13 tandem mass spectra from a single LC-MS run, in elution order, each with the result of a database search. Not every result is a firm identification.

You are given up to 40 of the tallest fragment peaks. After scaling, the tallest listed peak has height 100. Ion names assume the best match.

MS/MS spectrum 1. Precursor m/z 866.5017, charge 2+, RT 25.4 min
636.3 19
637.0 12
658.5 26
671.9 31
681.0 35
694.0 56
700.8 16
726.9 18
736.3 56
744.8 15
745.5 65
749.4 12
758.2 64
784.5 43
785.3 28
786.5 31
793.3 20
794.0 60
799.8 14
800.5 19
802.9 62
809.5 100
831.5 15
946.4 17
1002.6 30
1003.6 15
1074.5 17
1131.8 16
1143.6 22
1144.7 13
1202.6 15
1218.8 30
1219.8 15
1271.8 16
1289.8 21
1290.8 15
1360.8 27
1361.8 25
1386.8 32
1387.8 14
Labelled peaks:
658.5,y6
786.5,y7
1002.6,y9
1131.8,y10
1218.8,y11
1289.8,y12
1360.8,y13
681.0,y13(2+)
946.4,b9
1074.5,b10
1202.6,b11
1386.8,b13
694.0,b13(2+)
758.2,b14(2+)
1003.6,y9 M+1
1219.8,y11 M+1
1290.8,y12 M+1
1361.8,y13 M+1
1387.8,b13 M+1
Ranking: {"DKKAASESEKKAIKAK": "99%"}
Elemental formula: C74H134N22O25
Source protein: Large ribosomal subunit protein eL24A (rpl2401, Q92354)
Organism: Schizosaccharomyces pombe
Precursor neutral mass: 1730.989 Da

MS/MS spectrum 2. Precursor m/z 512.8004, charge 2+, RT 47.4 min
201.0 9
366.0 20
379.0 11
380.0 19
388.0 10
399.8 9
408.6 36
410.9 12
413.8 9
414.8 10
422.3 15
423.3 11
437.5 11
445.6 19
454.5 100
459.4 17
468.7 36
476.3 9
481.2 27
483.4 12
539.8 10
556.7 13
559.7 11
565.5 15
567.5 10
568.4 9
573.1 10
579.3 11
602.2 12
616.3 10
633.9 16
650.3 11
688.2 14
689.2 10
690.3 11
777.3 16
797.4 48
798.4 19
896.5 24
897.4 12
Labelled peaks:
579.3,y4
650.3,y5
797.4,y6
896.5,y7
602.2,b5
798.4,y6 M+1
897.4,y7 M+1
Ranking: {"KVFARQIY": "99%"}
Elemental formula: C49H77N13O11
Source protein: Enolase 1-1 (eno101, P40370)
Organism: Schizosaccharomyces pombe
Precursor neutral mass: 1023.586 Da

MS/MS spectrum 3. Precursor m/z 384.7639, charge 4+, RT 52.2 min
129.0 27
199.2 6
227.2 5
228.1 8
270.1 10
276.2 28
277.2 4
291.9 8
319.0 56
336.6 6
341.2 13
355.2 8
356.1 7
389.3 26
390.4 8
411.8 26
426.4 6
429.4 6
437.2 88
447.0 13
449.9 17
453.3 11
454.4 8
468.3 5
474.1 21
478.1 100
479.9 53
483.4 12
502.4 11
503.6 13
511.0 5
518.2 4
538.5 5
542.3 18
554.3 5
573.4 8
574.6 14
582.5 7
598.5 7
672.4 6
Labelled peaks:
276.2,y2
389.3,y3
502.4,y4
573.4,y5
429.4,y8(2+)
478.1,y9(2+)
319.0,y9(3+)
542.3,y10(2+)
598.5,y11(2+)
437.2,y12(3+)
479.9,y13(3+)
228.1,b2
341.2,b3
582.5,b5
291.9,b5(2+)
574.6,b11(2+)
426.4,a4
390.4,y3 M+1
Ranking: {"VKILKPGKVALITR": "99%"}
Elemental formula: C72H134N20O16
Source protein: Large ribosomal subunit protein eL27A (rpl2701, O14388)
Organism: Schizosaccharomyces pombe
Precursor neutral mass: 1535.026 Da

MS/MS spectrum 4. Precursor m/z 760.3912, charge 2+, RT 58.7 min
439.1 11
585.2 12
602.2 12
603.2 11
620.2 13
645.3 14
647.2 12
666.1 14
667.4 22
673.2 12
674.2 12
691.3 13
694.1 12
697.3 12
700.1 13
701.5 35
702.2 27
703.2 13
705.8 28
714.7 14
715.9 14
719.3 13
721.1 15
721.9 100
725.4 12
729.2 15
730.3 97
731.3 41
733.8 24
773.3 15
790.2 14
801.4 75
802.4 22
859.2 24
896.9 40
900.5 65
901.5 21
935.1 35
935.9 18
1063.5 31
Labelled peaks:
730.3,y7
801.4,y8
900.5,y9
1063.5,y10
620.2,b6
719.3,b7
790.2,b8
439.1,b5-H2O
602.2,b6-H2O
773.3,b8-NH3
691.3,a7
731.3,y7 M+1
802.4,y8 M+1
901.5,y9 M+1
Ranking: {"PGSNTYVAPSSVNVK": "90%"}
Elemental formula: C66H106N18O23
Source protein: Aconitate hydratase, mitochondrial (SPAC24C9.06c, O13966)
Organism: Schizosaccharomyces pombe
Precursor neutral mass: 1518.768 Da

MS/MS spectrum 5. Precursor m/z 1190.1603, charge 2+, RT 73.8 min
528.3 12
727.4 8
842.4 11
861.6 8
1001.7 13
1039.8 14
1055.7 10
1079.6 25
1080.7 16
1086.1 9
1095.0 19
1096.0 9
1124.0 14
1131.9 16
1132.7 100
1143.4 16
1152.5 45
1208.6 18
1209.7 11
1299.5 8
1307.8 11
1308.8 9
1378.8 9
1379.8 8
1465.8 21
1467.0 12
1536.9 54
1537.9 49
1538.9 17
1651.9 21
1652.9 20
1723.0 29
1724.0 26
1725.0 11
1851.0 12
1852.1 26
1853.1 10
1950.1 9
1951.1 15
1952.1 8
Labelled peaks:
861.6,y8
1079.6,y10
1208.6,y11
1307.8,y12
1378.8,y13
1465.8,y14
1536.9,y15
1651.9,y16
1723.0,y17
1851.0,y18
1950.1,y19
1039.8,y20(2+)
528.3,b5
727.4,b7
842.4,b8
1299.5,b13
1001.7,b19(2+)
1152.5,b22(2+)
1080.7,y10 M+1
1209.7,y11 M+1
1308.8,y12 M+1
1379.8,y13 M+1
1467.0,y14 M+1
1537.9,y15 M+1
1652.9,y16 M+1
1724.0,y17 M+1
Ranking: {"DGKKVKADASAVEAFRKSLTSLG with an M+1 precursor": "99%"}
Elemental formula: C103H176N30O34
Source protein: Phosphoglycerate kinase (pgk1, O60101)
Organism: Schizosaccharomyces pombe
Precursor neutral mass: 2378.306 Da (M+1 peak)

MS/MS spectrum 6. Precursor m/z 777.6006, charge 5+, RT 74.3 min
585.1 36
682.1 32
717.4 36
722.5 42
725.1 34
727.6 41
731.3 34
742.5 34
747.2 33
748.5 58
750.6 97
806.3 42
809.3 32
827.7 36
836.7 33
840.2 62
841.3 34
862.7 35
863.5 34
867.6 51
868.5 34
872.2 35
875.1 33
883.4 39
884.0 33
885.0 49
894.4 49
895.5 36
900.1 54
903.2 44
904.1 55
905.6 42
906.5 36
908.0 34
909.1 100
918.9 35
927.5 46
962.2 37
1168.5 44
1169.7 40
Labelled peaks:
927.5,y7
1168.5,y10
Ranking: {"DHFQHIGINVHTNSLEFKKVEKLPSGELC[Carbamidomethyl]IHQQ with an M+1 precursor": "60%"}
Precursor neutral mass: 3882.967 Da (M+1 peak)

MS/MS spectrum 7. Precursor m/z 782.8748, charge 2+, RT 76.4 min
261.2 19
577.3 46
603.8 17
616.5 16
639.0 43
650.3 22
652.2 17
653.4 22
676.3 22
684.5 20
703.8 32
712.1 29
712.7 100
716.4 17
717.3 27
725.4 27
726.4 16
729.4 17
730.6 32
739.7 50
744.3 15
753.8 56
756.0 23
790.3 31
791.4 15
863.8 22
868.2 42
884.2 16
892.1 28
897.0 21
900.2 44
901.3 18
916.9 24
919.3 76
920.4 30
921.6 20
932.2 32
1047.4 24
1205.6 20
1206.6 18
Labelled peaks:
577.3,y4
676.3,y5
790.3,y6
919.3,y7
1047.4,y8
1205.6,y10
603.8,y10(2+)
639.0,y11(2+)
712.7,y12(2+)
652.2,b11(2+)
791.4,y6 M+1
920.4,y7 M+1
1206.6,y10 M+1
Ranking: {"[Delta:H(2)C(2)]-DFAGTKENVWERS": "75%"}
Precursor neutral mass: 1563.735 Da

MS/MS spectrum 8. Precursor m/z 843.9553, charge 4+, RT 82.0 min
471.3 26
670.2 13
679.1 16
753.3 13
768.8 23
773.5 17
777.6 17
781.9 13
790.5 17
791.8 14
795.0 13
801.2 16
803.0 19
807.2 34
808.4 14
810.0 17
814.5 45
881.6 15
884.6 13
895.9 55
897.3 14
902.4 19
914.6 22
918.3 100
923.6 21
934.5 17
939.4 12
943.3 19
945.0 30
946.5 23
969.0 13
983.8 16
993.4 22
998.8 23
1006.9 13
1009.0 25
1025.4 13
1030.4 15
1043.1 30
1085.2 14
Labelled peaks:
897.3,y15(2+)
902.4,y23(3+)
945.0,y24(3+)
790.5,b14(2+)
895.9,b16(2+)
1085.2,b28(3+)
679.1,y11(2+) or y17(3+)
Ranking: {"DSSHIKVTNVKELKPLPEWKSLKFGENFT with an M+1 precursor": "85%", "DSSHIKVTN[Deamidated]VKELKPLPEWKSLKFGENFT": "5%"}
The extra dalton could be deamidation or an isotope peak.
Elemental formula: C155H243N39O45
Source protein: Branched-chain-amino-acid aminotransferase, mitochondrial (eca39, O14370)
Organism: Schizosaccharomyces pombe
Precursor neutral mass: 3371.792 Da (M+1 peak)

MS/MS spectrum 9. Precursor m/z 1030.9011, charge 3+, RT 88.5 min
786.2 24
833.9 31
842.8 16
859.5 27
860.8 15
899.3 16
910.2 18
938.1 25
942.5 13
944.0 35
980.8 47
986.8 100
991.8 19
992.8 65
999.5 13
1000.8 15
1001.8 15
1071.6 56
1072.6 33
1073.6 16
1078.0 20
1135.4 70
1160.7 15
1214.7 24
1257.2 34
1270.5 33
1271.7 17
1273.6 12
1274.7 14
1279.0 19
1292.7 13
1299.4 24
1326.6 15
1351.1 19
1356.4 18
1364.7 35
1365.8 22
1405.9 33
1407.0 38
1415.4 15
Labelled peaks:
1292.7,y12
1405.9,y13
859.5,b7
1071.6,b9
786.2,b13(2+)
842.8,b14(2+)
899.3,b15(2+)
942.5,b16(2+)
999.5,b17(2+)
1270.5,b22(2+)
1364.7,b24(2+)
1274.7,y12-H2O
1000.8,y18-H2O(2+)
1072.6,b9 M+1
Ranking: {"DLFIRITPDKENKILSIRDTGIGMTKN with an M+2 precursor": "85%"}
Elemental formula: C135H230N38O42S
Source protein: Heat shock protein 90 homolog (swo1, P41887)
Organism: Schizosaccharomyces pombe
Precursor neutral mass: 3089.681 Da (M+2 peak)

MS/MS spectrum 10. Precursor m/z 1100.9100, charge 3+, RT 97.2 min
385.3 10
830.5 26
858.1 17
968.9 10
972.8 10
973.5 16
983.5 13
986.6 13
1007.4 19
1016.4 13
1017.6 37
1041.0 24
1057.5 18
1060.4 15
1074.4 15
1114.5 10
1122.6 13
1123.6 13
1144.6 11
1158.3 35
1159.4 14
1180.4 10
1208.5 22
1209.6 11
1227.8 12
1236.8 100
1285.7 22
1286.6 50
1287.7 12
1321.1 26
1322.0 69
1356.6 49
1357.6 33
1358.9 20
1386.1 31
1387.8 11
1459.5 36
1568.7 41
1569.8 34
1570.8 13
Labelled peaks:
1356.6,y11
1568.7,y13
1016.4,y17(2+)
1074.4,y18(2+)
1122.6,y19(2+)
1158.3,y20(2+)
1285.7,y23(2+)
1321.1,y24(2+)
385.3,b4
830.5,b8
986.6,b10
1057.5,b11
973.5,b19(2+)
1208.5,b23(2+)
983.5,b27(3+)
1357.6,y11 M+1
Ranking: {"DAVVFKAVGVAPDTAKYPN[Deamidated]GARWYKQIATY": "75%", "DAVVFKAVGVAPDTAKYPNGARWYKQ[Deamidated]IATY": "5%"}
Same sequence; the site is what is uncertain.
Precursor neutral mass: 3299.708 Da

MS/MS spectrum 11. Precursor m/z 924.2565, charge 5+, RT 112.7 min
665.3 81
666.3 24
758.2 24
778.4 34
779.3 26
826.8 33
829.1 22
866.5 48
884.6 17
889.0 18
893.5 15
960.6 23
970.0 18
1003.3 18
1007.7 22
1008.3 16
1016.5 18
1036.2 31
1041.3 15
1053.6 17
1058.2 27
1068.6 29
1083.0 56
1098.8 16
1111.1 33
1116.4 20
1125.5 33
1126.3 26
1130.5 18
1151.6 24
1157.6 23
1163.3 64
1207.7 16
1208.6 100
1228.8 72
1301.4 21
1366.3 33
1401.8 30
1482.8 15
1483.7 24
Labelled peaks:
665.3,y6
778.4,y7
1016.5,y9
758.2,y14(2+)
1008.3,y18(2+)
1208.6,b20(2+)
1366.3,b22(2+)
1401.8,b23(2+)
1125.5,b28(3+)
1163.3,b29(3+)
666.3,y6 M+1
Ranking: {"DILLYLGSRTQ[Deamidated]REEYLYGEDWEAYHSANLLTHIGQAFSR with an M+1 precursor": "50%", "DILLYLGSRTQREEYLYGEDWEAYHSAN[Deamidated]LLTHIGQAFSR with an M+1 precursor": "30%", "DILLYLGSRTQREEYLYGEDWEAYHSANLLTHIGQ[Deamidated]AFSR with an M+1 precursor": "5%"}
Source protein: Probable sulfite reductase [NADPH] flavoprotein component (SPCC584.01c, Q09878)
Organism: Schizosaccharomyces pombe
Precursor neutral mass: 4616.246 Da (M+1 peak)

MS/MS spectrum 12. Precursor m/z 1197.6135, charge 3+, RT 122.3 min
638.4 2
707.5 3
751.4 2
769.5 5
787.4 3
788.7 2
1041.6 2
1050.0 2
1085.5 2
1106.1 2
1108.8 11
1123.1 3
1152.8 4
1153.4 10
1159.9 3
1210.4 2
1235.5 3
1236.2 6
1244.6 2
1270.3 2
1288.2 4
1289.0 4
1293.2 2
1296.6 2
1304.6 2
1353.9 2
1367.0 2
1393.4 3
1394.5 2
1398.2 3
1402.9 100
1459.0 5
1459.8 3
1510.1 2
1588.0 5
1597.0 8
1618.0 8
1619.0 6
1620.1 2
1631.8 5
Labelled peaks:
1618.0,y14
1353.9,y25(2+)
1459.0,y27(2+)
787.4,b8
1393.4,y26-H2O(2+)
769.5,b8-H2O
1619.0,y14 M+1
Ranking: {"DPSVSSTIPPAQELAPAPVDPSVHKWFYISGSPL with an M+1 precursor": "40%", "DPSVSSTIPPAQ[Deamidated]ELAPAPVDPSVHKWFYISGSPL": "20%"}
The extra dalton could be deamidation or an isotope peak.
Precursor neutral mass: 3589.819 Da (M+1 peak)

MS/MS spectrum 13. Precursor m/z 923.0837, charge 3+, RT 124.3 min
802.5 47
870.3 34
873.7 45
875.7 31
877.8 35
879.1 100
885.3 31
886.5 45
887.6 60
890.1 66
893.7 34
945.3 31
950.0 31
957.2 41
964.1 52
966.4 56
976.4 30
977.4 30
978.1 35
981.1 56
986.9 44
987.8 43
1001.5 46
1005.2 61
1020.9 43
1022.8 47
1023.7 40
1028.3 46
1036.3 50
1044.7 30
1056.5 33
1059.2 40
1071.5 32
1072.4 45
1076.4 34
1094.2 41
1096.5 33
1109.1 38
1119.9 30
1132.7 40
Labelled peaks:
1044.7,b19(2+)
Ranking: {"DNHNVEGIDC[Carbamidomethyl]VNAC[Carbamidomethyl]YGGVNALFNTI with an M+1 precursor": "30%"}
Precursor neutral mass: 2766.229 Da (M+1 peak)

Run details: Source organism: Schizosaccharomyces pombe OY26. Proteolysis: Asp-N. Note that the data were acquired on LTQ Orbitrap Elite with CID fragmentation. Fragment tolerance: 0.5 m/z.